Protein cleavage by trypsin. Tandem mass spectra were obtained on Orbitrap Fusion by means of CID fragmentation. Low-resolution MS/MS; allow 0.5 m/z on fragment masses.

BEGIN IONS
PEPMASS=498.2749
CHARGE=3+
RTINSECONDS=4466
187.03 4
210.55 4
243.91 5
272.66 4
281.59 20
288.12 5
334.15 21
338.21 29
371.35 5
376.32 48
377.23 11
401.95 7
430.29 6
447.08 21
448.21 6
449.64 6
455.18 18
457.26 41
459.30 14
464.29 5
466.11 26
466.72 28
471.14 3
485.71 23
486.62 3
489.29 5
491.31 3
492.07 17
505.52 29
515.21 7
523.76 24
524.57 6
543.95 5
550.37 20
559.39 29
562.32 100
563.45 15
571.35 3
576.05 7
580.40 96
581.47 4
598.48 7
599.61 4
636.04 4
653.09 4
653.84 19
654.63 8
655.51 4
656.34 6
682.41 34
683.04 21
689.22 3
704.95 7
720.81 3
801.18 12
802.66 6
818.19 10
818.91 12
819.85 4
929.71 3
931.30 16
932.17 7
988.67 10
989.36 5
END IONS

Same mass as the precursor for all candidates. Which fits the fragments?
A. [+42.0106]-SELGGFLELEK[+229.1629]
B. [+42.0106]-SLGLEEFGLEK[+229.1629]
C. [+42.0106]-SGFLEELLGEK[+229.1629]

C
Count the b and y ions that match: 6 for A, 6 for B and 18 for C.

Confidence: 99%
Assigned peaks: 562.32 = y3 | 580.40 = y8(2+) | 376.32 = y1 | 457.26 = b8-H2O(2+) | 682.41 = y10(2+) | 338.21 = y4(2+) | 505.52 = y2 | 559.39 = b10(2+) | 466.72 = b8(2+) | 523.76 = y7(2+) | 485.71 = b9-H2O(2+) | 447.08 = b4 | 334.15 = b3 | 281.59 = y3(2+) | 550.37 = b10-H2O(2+) | 653.84 = y9(2+) | 931.30 = b8 | 563.45 = y3 M+1 | 459.30 = y6(2+) | 377.23 = y1 M+1 | 988.67 = b9 | 818.19 = b7 | 932.17 = b8 M+1 | 448.21 = b4 M+1 | 187.03 = b2